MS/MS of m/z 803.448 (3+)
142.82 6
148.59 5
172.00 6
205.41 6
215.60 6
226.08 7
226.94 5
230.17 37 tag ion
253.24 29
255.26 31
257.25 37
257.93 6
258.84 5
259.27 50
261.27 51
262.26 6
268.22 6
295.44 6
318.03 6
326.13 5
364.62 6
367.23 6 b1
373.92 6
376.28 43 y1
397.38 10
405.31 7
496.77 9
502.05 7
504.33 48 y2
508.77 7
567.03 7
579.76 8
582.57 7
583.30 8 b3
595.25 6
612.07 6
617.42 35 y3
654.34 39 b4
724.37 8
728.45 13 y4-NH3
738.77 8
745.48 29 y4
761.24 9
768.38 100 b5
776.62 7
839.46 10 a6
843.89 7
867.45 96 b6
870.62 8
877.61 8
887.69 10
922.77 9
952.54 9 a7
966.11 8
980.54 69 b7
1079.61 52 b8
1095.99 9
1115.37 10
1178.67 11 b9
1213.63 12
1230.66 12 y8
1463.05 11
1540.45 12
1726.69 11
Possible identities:
#1 [TMT6plex]-HSEANVLVVENNQQLQK[TMT6plex] (confidence 0.99)
PTMs: a TMT 6/10/11-plex tag on the N-terminus and a TMT 6/10/11-plex tag on K17 | Chemical formula: C98[13C]8H176N28[15N]2O33 | Monoisotopic mass: 2407.3225 Da | Matched intensity: 55% | Stretches of unproven order: S2-E3, E10-Q13

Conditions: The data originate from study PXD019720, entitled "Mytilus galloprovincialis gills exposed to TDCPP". The origin of the sample is Mytilus galloprovincialis. Protease: trypsin. The instrument was LTQ Orbitrap Elite.